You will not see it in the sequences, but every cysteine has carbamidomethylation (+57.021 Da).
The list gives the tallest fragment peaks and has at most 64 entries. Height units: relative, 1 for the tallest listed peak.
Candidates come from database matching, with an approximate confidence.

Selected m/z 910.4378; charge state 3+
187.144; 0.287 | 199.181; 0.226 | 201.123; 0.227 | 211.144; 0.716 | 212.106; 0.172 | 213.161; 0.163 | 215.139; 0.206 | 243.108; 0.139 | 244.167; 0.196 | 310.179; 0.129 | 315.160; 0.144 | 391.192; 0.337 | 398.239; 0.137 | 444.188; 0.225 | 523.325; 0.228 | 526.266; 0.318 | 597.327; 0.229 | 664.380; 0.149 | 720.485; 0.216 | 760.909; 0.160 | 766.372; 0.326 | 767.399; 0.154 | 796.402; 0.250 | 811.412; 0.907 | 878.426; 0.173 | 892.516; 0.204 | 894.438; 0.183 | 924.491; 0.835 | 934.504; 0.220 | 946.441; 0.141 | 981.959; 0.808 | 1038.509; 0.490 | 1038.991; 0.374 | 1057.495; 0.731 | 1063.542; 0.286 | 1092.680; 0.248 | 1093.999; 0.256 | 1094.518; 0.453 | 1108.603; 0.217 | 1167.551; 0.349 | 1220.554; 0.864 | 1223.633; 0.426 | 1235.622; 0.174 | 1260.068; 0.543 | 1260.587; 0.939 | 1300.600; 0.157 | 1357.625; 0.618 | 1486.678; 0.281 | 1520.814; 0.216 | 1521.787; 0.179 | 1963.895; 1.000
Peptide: PIWEQIGSSFVQHYYQLFDTDR
ID confidence: probable, 90%
Formula: C127H177N31O37; Explained intensity: 43%; Bond coverage: 10 of 21; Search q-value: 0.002; Species: Danio rerio; Precursor neutral mass: 2728.292 Da; Order not shown by the fragments: P1-I2, W3-E4, G7-Q12, L17-D19, T20-R22
Fragment annotation:
391.192	y3
766.372	y6
894.438	y7
1057.495	y8
1220.554	y9
1357.625	y10
981.959	y16++
1038.509	y17++
1260.068	y20++
211.144	b2
526.266	b4
767.399	b6
1963.895	b16
1093.999	y18-NH3++
444.188	internal WEQ

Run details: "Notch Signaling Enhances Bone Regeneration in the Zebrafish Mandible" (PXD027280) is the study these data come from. Sample from Danio rerio. Homogenized mandible tissue protein (200 µg) digested by FASP with LysC and trypsin, C18 desalted; nanoUPLC 180 min reversed-phase gradient on Q Exactive HF, positive ESI, Top15 data-dependent HCD. Sample conditions: material: regenerating mandible tissue. Digestion enzyme: trypsin. Tandem mass spectra were obtained on Q Exactive HF. These are deconvoluted peaks, so an ion of higher charge, the precursor included, can appear at its 1+ m/z.